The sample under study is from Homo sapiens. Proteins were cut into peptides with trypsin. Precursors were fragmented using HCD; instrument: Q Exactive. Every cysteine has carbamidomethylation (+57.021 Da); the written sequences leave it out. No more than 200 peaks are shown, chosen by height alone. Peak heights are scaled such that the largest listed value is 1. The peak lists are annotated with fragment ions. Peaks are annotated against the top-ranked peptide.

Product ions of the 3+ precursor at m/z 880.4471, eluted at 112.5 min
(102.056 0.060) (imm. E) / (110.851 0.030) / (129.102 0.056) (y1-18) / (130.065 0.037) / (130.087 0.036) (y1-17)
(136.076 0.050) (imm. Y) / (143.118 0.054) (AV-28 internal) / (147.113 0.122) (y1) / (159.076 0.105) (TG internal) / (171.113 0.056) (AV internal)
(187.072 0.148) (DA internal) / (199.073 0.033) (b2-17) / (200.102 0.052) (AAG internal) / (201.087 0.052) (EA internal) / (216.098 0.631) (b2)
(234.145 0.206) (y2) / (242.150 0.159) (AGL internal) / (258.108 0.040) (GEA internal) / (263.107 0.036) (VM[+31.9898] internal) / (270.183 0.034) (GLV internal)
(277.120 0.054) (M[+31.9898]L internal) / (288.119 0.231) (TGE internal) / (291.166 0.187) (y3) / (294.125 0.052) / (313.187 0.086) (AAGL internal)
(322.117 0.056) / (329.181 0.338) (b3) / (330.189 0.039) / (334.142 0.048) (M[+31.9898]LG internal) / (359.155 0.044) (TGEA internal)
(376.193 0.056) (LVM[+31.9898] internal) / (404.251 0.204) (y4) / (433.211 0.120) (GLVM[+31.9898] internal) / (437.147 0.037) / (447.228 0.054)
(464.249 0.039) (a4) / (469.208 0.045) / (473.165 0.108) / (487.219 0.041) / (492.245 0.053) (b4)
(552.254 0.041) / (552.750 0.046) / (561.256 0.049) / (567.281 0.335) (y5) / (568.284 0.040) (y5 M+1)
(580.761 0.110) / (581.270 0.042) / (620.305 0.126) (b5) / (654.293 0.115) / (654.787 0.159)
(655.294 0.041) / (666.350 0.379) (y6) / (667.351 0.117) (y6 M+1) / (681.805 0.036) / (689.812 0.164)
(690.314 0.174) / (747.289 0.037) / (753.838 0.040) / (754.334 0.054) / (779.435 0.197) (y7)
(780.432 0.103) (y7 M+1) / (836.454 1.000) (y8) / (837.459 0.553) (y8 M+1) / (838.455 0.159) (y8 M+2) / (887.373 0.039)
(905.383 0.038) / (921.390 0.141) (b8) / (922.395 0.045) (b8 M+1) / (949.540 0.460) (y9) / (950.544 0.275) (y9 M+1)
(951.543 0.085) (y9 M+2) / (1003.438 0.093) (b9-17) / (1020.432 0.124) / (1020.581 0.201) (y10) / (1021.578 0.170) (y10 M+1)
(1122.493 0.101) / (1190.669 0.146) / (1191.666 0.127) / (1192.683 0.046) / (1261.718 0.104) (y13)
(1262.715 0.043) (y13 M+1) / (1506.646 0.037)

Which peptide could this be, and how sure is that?
TNLYQDDAVTGEAAGLALGLVM[+31.9898]LGSK
Posterior probability: 90%